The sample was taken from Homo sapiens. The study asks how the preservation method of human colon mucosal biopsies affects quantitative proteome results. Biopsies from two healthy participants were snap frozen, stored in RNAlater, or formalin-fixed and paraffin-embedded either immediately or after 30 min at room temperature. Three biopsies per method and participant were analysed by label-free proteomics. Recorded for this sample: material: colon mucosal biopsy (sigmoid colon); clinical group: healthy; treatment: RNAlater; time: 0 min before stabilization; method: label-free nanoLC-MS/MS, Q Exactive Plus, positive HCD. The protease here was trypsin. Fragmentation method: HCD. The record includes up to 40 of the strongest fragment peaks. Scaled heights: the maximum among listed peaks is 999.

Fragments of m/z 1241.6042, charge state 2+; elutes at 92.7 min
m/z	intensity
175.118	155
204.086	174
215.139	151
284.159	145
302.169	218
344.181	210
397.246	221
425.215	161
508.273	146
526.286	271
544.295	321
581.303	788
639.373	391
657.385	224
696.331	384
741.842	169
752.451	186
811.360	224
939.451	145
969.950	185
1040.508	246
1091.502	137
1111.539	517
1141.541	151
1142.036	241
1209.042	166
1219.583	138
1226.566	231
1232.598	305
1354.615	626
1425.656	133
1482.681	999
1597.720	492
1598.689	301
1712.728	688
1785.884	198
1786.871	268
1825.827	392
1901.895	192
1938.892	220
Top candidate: TVTLELLDN(deam)GAGADATKDDGVYSR
Match confidence: 0.99
PTMs: deamidation on N9; Molecular formula: C104H168N28O42; Theoretical neutral mass: 2481.1871 Da; Error: +2.7 ppm; Residues whose order the peaks leave open: T1-V2, L4-E5, G12-A13, G20-V21, Y22-S23
Assigned peaks:
175.118  y1+
215.139  internal-TL
284.159  b3-H2O+
302.169  b3+
344.181  internal-TLE
397.246  b4-H2O+
425.215  y3+
526.286  b5-H2O+
544.295  b5+
581.303  y5+
639.373  b6-H2O+
657.385  b6+
696.331  y6+
741.842  y15++
752.451  b7-H2O+
811.360  y7+
939.451  y8+
969.950  y19++
1040.508  y9+
1111.539  y10+
1141.541  y22++
1142.036  y22++ isotope
1226.566  y11+
1232.598  prec-H2O++
1354.615  y13+
1425.656  y14+
1482.681  y15+
1597.720  y16+
1712.728  y17+
1786.871  b18+
1825.827  y18+
1901.895  b19+
1938.892  y19+